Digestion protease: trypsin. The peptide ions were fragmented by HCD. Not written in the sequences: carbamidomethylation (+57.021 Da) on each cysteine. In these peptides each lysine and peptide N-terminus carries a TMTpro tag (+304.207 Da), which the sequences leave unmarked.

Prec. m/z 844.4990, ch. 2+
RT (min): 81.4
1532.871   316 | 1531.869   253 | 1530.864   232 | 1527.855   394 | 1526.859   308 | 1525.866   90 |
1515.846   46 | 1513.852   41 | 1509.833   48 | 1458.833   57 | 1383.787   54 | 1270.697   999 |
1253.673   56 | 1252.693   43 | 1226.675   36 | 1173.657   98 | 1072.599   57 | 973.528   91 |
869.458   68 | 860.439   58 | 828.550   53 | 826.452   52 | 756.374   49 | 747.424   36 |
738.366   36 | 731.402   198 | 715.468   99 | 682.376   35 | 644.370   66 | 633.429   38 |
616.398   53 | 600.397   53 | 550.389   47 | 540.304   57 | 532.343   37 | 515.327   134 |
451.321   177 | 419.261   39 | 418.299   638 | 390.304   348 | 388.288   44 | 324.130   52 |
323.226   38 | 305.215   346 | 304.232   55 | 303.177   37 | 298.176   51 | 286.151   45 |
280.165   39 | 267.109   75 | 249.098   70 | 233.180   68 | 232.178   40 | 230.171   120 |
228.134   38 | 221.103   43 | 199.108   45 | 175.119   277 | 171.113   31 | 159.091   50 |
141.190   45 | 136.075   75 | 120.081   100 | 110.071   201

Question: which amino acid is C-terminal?
R, that is, arginine.

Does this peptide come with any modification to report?
No, none.

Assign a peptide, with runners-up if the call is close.
LPTVLESELVQR
P(correct): 0.99
Also possible: none in contention

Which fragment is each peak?
175.12 y1, 303.18 y2, 515.33 y4, 644.37 y5, 731.40 y6, 860.44 y7, 973.53 y8, 1072.60 y9, 1270.70 y11, 418.30 b1, 616.40 b3, 715.47 b4, 828.55 b5, 1173.66 b8, 286.15 y2-NH3, 1252.69 y11-H2O, 1253.67 y11-NH3, 390.30 a1, 171.11 PT-CO internal, 199.11 PT internal, 228.13 VQ internal, 280.17 PTV-H2O internal, 298.18 PTV internal, 540.30 PTVLE internal, 305.22 tag ion

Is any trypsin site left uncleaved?
There are none.